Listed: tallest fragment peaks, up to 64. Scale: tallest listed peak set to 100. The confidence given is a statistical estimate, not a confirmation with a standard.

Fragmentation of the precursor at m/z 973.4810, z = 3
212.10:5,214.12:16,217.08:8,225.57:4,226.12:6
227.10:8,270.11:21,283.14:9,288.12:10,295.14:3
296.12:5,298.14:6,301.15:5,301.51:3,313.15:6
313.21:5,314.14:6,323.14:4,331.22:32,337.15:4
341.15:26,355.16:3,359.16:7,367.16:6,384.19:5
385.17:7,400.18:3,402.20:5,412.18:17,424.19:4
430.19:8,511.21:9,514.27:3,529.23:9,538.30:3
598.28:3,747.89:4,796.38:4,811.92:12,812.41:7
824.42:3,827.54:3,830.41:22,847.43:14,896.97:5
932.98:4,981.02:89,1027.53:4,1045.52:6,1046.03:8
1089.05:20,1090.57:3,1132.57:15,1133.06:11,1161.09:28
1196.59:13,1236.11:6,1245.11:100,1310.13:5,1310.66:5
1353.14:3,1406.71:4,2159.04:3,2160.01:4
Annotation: no ion series assigned
Likeliest peptide: no confident match

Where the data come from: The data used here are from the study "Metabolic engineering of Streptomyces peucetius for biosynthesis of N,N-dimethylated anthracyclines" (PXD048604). Species: Streptomyces peucetius subsp. caesius. Digestion: trypsin. Instrument and fragmentation method: Q Exactive HF, HCD.